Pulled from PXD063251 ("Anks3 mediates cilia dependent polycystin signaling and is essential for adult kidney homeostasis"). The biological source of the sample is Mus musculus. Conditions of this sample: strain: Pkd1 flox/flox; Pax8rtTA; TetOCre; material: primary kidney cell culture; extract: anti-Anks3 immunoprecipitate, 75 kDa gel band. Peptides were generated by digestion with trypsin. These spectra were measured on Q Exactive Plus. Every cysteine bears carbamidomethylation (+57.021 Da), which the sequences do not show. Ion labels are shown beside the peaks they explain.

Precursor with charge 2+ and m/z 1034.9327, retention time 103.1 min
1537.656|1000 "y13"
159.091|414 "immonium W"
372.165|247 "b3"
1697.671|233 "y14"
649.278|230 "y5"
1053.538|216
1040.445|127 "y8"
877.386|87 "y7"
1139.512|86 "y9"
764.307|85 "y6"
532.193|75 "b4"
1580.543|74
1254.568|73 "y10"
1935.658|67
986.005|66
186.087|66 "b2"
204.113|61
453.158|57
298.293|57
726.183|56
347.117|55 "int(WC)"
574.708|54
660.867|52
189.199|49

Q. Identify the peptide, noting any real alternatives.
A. NAWCPADDVYLDSEEER
Confidence: secure

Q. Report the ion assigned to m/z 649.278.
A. The peak at m/z 649.278 belongs to y5, i.e. the last 5 residues (SEEER), charge 1+.

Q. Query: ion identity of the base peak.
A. The peak at m/z 1537.656 is y13: the last 13 residues (PADDVYLDSEEER), charge 1+.

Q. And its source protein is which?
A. Protein-glutamine gamma-glutamyltransferase 2 (Tgm2, P21981), residues 140 to 156.

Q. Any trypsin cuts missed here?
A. Missed sites: 0.